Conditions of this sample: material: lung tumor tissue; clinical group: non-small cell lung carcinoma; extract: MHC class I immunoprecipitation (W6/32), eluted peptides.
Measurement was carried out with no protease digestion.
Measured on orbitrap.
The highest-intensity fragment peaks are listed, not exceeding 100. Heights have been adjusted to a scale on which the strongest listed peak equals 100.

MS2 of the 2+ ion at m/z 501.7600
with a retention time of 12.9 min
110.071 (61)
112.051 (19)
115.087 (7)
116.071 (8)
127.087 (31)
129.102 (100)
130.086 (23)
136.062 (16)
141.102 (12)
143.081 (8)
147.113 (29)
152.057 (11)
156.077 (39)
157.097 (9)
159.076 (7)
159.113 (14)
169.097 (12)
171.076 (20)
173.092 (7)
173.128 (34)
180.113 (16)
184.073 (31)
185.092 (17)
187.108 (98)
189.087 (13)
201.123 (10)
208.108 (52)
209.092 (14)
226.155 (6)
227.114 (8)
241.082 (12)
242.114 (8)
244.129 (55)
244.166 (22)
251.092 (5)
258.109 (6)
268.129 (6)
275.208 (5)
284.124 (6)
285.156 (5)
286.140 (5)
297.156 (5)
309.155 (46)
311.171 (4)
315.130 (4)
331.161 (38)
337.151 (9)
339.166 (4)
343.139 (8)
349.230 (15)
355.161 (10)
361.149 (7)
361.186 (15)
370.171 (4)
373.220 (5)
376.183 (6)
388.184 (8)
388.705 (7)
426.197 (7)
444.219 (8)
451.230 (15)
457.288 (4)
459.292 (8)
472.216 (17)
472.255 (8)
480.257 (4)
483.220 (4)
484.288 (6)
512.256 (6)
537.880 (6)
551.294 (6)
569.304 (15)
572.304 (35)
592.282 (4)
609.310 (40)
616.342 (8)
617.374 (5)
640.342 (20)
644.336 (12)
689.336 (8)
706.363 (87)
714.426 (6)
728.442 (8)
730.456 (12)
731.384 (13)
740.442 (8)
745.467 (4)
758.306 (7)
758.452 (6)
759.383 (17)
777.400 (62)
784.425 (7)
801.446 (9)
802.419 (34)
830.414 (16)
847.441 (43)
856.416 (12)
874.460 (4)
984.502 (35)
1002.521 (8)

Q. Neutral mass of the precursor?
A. Evaluating 2 × (m/z − 1.00728) gives 1001.505 Da.

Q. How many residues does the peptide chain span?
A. The peptide is 9 residues long.

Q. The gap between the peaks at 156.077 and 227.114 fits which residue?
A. The residue matching the gap of 71.037 is alanine (A), residue mass 71.037.

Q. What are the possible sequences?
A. QPAPPREAH
Match confidence: 99%

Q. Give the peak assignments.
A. 110.071 is Imm-H | 156.077 is y1 | 208.108 is b2-H2O | 209.092 is b2-NH3 | 227.114 is y2 | 297.156 is b3 | 388.705 is b7^2+ | 480.257 is PPRE internal | 512.256 is y4 | 551.294 is PPREA internal | 592.282 is y5-NH3 | 609.310 is y5 | 689.336 is y6-NH3 | 706.363 is y6 | 759.383 is b7-NH3 | 777.400 is y7 | 830.414 is b8-NH3 | 847.441 is b8 | 874.460 is y8